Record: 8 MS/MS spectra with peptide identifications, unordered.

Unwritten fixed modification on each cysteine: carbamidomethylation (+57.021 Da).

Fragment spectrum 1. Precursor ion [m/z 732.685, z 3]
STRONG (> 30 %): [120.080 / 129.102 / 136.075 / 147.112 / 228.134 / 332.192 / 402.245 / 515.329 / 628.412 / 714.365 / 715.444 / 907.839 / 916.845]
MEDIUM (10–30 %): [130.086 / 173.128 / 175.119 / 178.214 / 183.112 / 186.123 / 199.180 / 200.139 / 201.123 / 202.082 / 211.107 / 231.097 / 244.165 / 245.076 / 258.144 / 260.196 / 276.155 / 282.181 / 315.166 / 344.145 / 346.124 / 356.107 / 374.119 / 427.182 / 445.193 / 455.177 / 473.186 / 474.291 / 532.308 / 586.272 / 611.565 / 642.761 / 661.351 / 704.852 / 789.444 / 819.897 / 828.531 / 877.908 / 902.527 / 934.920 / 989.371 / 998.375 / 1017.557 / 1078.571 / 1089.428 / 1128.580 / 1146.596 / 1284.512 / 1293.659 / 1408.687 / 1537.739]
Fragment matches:
m/z 120.080: immonium F
m/z 129.102: y1-H2O+
m/z 130.086: y1-NH3+
m/z 147.112: y1+
m/z 200.139: a2+
m/z 211.107: b2-NH3+
m/z 228.134: b2+
m/z 258.144: y2-NH3+
m/z 315.166: y3-NH3+
m/z 332.192: y3+
m/z 346.124: int(DTE)
m/z 532.308: y5+
m/z 661.351: y6+
m/z 704.852: y12++
m/z 789.444: y7+
m/z 819.897: y14++
m/z 902.527: y8+
m/z 934.920: y16++
m/z 1017.557: y9+
m/z 1128.580: y10-H2O+
m/z 1146.596: y10+
m/z 1293.659: y11+
m/z 1408.687: y12+
m/z 1537.739: y13+
First choice: INVDDTEN[Deamidated]FEDLKESIGQK as its M+1 isotope [0.99]
Mods: deamidation on N8
Share of listed intensity explained: 37%
Bond coverage: 14 of 18
Stretches of unproven order: I1-N2, S15-I16, G17-Q18

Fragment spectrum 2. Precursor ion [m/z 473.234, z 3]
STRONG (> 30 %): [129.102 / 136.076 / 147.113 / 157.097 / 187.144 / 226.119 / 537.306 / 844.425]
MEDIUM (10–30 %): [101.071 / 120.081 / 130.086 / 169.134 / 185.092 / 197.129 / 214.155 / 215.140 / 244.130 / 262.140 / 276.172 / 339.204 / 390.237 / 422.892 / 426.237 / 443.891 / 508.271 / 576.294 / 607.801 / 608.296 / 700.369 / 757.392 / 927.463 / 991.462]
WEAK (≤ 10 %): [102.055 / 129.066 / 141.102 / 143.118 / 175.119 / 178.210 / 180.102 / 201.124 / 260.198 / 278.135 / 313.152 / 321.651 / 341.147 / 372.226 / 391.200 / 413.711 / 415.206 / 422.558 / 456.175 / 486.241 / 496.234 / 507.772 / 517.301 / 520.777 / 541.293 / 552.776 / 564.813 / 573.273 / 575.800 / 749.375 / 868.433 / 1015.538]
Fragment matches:
m/z 101.071: immonium Q
m/z 120.081: immonium F
m/z 129.102: y1-H2O+
m/z 130.086: y1-NH3+
m/z 136.076: immonium Y
m/z 147.113: y1+
m/z 157.097: a2+
m/z 185.092: b2+
m/z 226.119: int(PQ)
m/z 244.130: y2-H2O+
m/z 262.140: y2+
m/z 276.172: int(FK)
m/z 313.152: b3+
m/z 339.204: int(PQI)
m/z 372.226: y3-H2O+
m/z 390.237: y3+
m/z 391.200: int(FKD)
m/z 413.711: y7-H2O++
m/z 426.237: b4+
m/z 443.891: y11+++
m/z 486.241: int(PQIM[Oxidation])
m/z 496.234: y8++
m/z 520.777: y9-CH4SO++
m/z 537.306: y4+
m/z 552.776: y9++
m/z 573.273: b5+
m/z 607.801: y10-H2O++
m/z 608.296: y10-NH3++
m/z 700.369: y5+
m/z 757.392: y6+
m/z 844.425: y7+
m/z 927.463: y8-CH4SO+
m/z 991.462: y8+
First choice: SPQIM[Oxidation]SGYFKDK as its M+1 isotope [0.99]
Mods: oxidation on M5
Share of listed intensity explained: 69%
Bond coverage: 11 of 11
Stretches of unproven order: none

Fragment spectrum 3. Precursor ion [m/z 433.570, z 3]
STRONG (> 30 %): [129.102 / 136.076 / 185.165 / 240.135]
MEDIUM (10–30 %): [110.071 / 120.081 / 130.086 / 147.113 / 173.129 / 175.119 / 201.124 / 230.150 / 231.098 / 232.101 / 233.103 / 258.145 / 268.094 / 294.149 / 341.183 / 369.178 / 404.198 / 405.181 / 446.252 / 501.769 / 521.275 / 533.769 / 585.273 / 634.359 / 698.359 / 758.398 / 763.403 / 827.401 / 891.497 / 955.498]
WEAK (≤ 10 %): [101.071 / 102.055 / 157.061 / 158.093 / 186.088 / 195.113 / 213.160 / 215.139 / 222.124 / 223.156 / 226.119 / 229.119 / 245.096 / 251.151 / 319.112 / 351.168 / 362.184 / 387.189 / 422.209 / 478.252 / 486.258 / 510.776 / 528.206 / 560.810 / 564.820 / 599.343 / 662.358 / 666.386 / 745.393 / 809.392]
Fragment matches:
m/z 101.071: immonium Q
m/z 102.055: immonium E
m/z 129.102: y1-H2O+
m/z 130.086: y1-NH3+
m/z 136.076: immonium Y
m/z 147.113: y1+
m/z 185.165: a2+
m/z 213.160: b2+
m/z 230.150: y2-CH4SO+
m/z 294.149: y2+
m/z 362.184: y8+++
m/z 369.178: int(EKE-H2O)
m/z 387.189: int(EKE)
m/z 404.198: y3-H2O+
m/z 405.181: y3-NH3+
m/z 422.209: y3+
m/z 446.252: y7-CH4SO++
m/z 478.252: y7++
m/z 486.258: int(VEKE)
m/z 521.275: y4-CH4SO+
m/z 533.769: y8-H2O++
m/z 585.273: y4+
m/z 599.343: b5+
m/z 634.359: y5-CH4SO+
m/z 698.359: y5+
m/z 763.403: y6-CH4SO+
m/z 809.392: y6-H2O+
m/z 827.401: y6+
m/z 891.497: y7-CH4SO+
m/z 955.498: y7+
First choice: LVEKELYQM[Oxidation]K as its M+2 isotope [0.99]
Mods: oxidation on M9
Share of listed intensity explained: 59%
Bond coverage: 8 of 9
Stretches of unproven order: L1-V2

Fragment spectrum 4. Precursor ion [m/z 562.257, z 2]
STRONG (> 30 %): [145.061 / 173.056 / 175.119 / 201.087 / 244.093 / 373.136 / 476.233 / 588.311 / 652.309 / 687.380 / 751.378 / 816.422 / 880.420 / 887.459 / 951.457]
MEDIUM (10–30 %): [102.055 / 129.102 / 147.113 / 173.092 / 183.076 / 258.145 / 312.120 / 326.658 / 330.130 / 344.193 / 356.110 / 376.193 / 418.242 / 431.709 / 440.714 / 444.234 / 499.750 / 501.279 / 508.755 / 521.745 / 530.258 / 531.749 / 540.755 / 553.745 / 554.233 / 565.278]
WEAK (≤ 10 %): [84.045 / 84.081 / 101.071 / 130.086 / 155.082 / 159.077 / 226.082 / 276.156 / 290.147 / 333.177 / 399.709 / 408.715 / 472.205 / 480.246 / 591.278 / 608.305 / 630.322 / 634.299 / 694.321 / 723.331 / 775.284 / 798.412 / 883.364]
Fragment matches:
m/z 84.045: immonium E-H2O
m/z 84.081: immonium K-NH3
m/z 102.055: immonium E
m/z 175.119: y1+
m/z 290.147: y2+
m/z 326.658: y5++
m/z 344.193: y6-CH4SO++
m/z 376.193: y6++
m/z 408.715: y7-CH4SO++
m/z 418.242: y3+
m/z 431.709: y7-H2O++
m/z 440.714: y7++
m/z 444.234: y8-CH4SO++
m/z 476.233: y8++
m/z 501.279: y4-CH4SO+
m/z 565.278: y4+
m/z 588.311: y5-CH4SO+
m/z 634.299: y5-H2O+
m/z 652.309: y5+
m/z 687.380: y6-CH4SO+
m/z 751.378: y6+
m/z 816.422: y7-CH4SO+
m/z 880.420: y7+
m/z 887.459: y8-CH4SO+
m/z 951.457: y8+
First choice: [Acetyl]-EAEVSM[Oxidation]KDR as its M+1 isotope [0.90]
Mods: acetylation on the N-terminus and oxidation on M6
Share of listed intensity explained: 53%
Bond coverage: 8 of 8
Stretches of unproven order: none

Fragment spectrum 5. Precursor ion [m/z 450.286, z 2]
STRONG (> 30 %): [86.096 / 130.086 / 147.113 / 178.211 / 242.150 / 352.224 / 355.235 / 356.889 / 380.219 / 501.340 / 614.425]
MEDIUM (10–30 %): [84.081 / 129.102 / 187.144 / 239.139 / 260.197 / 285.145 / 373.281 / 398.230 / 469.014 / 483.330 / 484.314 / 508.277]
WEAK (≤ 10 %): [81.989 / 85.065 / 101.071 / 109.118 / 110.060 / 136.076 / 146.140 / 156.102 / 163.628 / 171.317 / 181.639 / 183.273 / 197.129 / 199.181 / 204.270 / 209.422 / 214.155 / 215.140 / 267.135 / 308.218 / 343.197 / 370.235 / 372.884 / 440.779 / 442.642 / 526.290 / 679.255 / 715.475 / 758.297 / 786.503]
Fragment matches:
m/z 84.081: immonium K-NH3
m/z 86.096: immonium L/I
m/z 101.071: immonium Q
m/z 129.102: y1-H2O+
m/z 130.086: y1-NH3+
m/z 147.113: y1+
m/z 214.155: int(IQ-CO)
m/z 242.150: int(IQ)
m/z 260.197: y2+
m/z 267.135: b2-H2O+
m/z 285.145: b2+
m/z 355.235: int(IIQ)
m/z 370.235: a3+
m/z 373.281: y3+
m/z 380.219: b3-H2O+
m/z 398.230: b3+
m/z 440.779: prec-H2O++
m/z 483.330: y4-H2O+
m/z 484.314: y4-NH3+
m/z 501.340: y4+
m/z 508.277: b4-H2O+
m/z 526.290: b4+
m/z 614.425: y5+
First choice: [Acetyl]-EIIQIIK as its M+1 isotope [0.99]
Mods: acetylation on the N-terminus
Share of listed intensity explained: 70%
Bond coverage: 5 of 6
Stretches of unproven order: E1-I2

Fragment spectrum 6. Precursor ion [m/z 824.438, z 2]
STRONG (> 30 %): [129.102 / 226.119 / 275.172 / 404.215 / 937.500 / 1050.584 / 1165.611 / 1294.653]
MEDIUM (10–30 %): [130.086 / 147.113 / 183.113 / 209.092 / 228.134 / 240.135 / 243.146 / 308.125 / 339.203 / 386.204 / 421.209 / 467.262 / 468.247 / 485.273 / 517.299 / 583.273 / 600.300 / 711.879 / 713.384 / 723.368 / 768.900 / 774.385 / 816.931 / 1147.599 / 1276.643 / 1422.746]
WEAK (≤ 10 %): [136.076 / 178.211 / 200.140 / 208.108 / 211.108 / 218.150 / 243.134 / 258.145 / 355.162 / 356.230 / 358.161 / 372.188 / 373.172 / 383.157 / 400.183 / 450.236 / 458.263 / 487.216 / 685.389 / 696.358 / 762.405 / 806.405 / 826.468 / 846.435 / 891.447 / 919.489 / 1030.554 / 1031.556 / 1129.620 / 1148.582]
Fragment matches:
m/z 129.102: y1-H2O+
m/z 130.086: y1-NH3+
m/z 147.113: y1+
m/z 200.140: a2+
m/z 211.108: b2-NH3+
m/z 218.150: y2+
m/z 228.134: b2+
m/z 258.145: y3-NH3+
m/z 275.172: y3+
m/z 339.203: b3-NH3+
m/z 355.162: int(KED-H2O)
m/z 356.230: b3+
m/z 358.161: int(EDI)
m/z 372.188: int(NKE)
m/z 373.172: int(KED)
m/z 386.204: y4-H2O+
m/z 404.215: y4+
m/z 468.247: b4-NH3+
m/z 485.273: b4+
m/z 487.216: int(NKED)
m/z 517.299: y5+
m/z 583.273: b5-NH3+
m/z 600.300: b5+
m/z 685.389: a6+
m/z 696.358: b6-NH3+
m/z 713.384: b6+
m/z 826.468: b7+
First choice: LNKEDILTW[Oxidation]LEGAK as its M+2 isotope [0.90]
Mods: oxidation on W9
Share of listed intensity explained: 42%
Bond coverage: 11 of 13
Stretches of unproven order: L1-N2, T8-W9

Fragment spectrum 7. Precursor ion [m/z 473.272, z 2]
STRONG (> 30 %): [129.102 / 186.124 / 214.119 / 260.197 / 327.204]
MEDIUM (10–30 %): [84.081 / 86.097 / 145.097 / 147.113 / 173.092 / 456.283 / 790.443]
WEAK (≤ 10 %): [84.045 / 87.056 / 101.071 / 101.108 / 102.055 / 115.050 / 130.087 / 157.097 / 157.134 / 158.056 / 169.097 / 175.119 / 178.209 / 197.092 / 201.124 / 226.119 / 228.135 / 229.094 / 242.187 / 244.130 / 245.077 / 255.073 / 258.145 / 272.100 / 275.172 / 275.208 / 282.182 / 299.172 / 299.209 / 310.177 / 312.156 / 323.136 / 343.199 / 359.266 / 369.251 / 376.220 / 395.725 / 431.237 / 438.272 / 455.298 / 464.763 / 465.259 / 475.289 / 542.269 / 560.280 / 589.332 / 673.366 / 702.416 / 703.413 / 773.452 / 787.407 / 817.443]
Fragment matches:
m/z 84.045: immonium Q-NH3
m/z 84.081: immonium K-NH3
m/z 86.097: immonium L/I
m/z 87.056: immonium N
m/z 101.071: immonium Q
m/z 101.108: a1+
m/z 129.102: y1-H2O+
m/z 130.087: y1-NH3+
m/z 147.113: y1+
m/z 228.135: int(NL)
m/z 242.187: b2+
m/z 260.197: y2+
m/z 464.763: prec-NH3++
m/z 465.259: prec-NH3++ iso1
m/z 589.332: y5+
m/z 817.443: y7+
First choice: KIN[Deamidated]SQNLK [0.90] / KINSQN[Deamidated]LK [0.05]
The doubt is over which residue is modified.
Mods: deamidation on N3
Share of listed intensity explained: 39%
Bond coverage: 5 of 7
Stretches of unproven order: S4-N6

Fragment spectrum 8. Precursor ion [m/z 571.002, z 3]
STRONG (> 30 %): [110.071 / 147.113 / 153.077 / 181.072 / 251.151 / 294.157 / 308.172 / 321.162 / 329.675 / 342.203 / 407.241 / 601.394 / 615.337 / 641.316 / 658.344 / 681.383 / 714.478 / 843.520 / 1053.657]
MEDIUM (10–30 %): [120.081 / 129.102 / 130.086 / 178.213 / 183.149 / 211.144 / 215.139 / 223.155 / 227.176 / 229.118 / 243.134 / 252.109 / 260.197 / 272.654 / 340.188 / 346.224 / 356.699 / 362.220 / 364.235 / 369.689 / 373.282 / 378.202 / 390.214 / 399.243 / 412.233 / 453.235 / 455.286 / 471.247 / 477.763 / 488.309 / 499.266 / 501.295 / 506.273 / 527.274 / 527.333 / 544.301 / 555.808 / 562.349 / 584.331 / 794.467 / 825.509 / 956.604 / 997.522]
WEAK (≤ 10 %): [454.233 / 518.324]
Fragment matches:
m/z 110.071: immonium H
m/z 129.102: y1-H2O+
m/z 130.086: y1-NH3+
m/z 147.113: y1+
m/z 183.149: int(PL-CO)
m/z 211.144: int(PL)
m/z 215.139: int(LE-CO)
m/z 223.155: int(IH-CO)
m/z 227.176: int(II)
m/z 229.118: int(LD)
m/z 243.134: int(LE)
m/z 251.151: int(IH)
m/z 260.197: y2+
m/z 340.188: int(PLE)
m/z 342.203: int(LLD)
m/z 364.235: int(IIH)
m/z 373.282: y3+
m/z 378.202: b6++
m/z 455.286: int(LLDL)
m/z 471.247: int(ELLD)
m/z 488.309: y4+
m/z 499.266: b8++
m/z 518.324: y9-H2O++
m/z 527.333: y9++
m/z 555.808: b9++
m/z 601.394: y5+
m/z 681.383: int(PLELLD)
m/z 714.478: y6+
m/z 825.509: y7-H2O+
m/z 843.520: y7+
m/z 956.604: y8+
m/z 997.522: b8+
m/z 1053.657: y9+
First choice: [Acetyl]-HIIHN[Deamidated]PLELLDLIK [0.90]
Mods: acetylation on the N-terminus and deamidation on N5
Share of listed intensity explained: 53%
Bond coverage: 9 of 13
Stretches of unproven order: H1-N5

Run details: The sample material stems from Borreliella burgdorferi. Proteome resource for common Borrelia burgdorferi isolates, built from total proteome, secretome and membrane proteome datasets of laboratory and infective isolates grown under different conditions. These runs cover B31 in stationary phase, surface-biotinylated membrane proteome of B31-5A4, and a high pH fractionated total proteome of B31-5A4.